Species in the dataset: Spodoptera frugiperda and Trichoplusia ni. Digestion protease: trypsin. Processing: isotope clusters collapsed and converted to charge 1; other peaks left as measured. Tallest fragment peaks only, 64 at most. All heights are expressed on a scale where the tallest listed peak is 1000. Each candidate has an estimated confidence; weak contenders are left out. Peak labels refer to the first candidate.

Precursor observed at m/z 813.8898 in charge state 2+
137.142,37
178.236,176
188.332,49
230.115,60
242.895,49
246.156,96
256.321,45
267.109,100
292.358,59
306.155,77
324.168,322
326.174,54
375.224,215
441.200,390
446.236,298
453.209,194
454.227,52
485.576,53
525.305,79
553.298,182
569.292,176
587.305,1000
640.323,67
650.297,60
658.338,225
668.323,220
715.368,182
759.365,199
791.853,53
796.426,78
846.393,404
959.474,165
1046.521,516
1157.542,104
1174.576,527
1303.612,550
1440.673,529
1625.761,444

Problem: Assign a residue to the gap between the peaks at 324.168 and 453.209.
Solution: The residue mass of glutamate (E) is 129.043, which matches the gap of 129.041.

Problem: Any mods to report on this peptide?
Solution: No, none.

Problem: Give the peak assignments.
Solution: 246.156 [y2], 446.236 [y4], 759.365 [y7], 846.393 [y8], 959.474 [y9], 1046.521 [y10], 1174.576 [y11], 1303.612 [y12], 1440.673 [y13], 324.168 [b3], 453.209 [b4], 1157.542 [y11-NH3], 306.155 [b3-H2O], 650.297 [b6-H2O], 267.109 [internal HE]

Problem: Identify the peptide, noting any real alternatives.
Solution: SVHEQSISPTDAEAR
Match confidence: 99%